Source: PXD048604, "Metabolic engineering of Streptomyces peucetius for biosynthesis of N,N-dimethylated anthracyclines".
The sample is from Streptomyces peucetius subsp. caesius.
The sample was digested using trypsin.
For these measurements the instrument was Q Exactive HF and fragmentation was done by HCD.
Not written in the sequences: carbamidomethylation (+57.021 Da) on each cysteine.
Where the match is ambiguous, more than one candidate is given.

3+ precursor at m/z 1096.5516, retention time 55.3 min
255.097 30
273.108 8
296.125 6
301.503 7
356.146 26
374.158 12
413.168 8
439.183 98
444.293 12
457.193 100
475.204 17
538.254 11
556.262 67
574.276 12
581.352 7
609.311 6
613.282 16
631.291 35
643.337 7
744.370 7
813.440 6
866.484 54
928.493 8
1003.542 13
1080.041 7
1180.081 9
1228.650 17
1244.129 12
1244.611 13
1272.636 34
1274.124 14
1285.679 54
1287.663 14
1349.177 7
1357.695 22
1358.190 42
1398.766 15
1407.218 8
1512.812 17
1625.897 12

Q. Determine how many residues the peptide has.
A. Residue count: 32.

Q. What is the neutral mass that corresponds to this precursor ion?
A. Taking the proton mass 1.00728 off the m/z and then multiplying by 3 gives 3286.633 Da.

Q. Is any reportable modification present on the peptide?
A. Yes. Modification(s): acetylation on the N-terminus.

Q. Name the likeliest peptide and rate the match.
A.
#1 [+42.0106]-TETTVGIGGAAESTDMVLNIGPQHPSTHGVLR	99%

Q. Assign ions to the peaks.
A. 255.097: b2-H2O+, 273.108: b2+, 356.146: b3-H2O+, 374.158: b3+, 444.293: y4+, 457.193: b4-H2O+, 475.204: b4+, 556.262: b5-H2O+, 574.276: b5+, 581.352: y5+, 613.282: b6-H2O+, 631.291: b6+, 643.337: y12++, 744.370: b7+, 813.440: y15++, 866.484: y8+, 928.493: y17++, 1003.542: y9+, 1080.041: y20++, 1180.081: y22++, 1228.650: y11+, 1244.129: y24++, 1272.636: y25++, 1285.679: y12+, 1349.177: y27-NH3++, 1357.695: y27++, 1358.190: y27++ iso1, 1398.766: y13+, 1407.218: y28++, 1512.812: y14+, 1625.897: y15+